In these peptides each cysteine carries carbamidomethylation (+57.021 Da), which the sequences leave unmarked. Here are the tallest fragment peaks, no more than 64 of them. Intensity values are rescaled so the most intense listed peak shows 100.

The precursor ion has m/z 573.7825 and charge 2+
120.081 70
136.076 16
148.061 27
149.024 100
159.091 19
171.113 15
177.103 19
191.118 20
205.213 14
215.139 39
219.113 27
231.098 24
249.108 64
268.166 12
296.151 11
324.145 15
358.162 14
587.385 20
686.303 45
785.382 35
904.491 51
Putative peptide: HWTNFVITE
Probability: 99%
Alternatives: -
Chemical formula: C54H75N13O15
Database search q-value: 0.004
Protein match: NF-kappa-B-repressing factor (NKRF, O15226)
Protein's organism: Homo sapiens
Precursor neutral mass: 1145.550 Da
Peptide ends: one end was not made by the enzyme
Order taken from the database: H1-W2, T3-F5
Assignments: Imm-F (120.081), y1 (148.061), Imm-W (159.091), int IT (215.139), y2-H2O (231.098), y2 (249.108), a2 (296.151), b2 (324.145), b5 (686.303), b6 (785.382)

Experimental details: In terms of species, the sample is from Homo sapiens. Digestion enzyme: trypsin. Acquisition was done on LTQ Orbitrap Elite. Charge deconvolution was applied to those fragments whose charge was readable.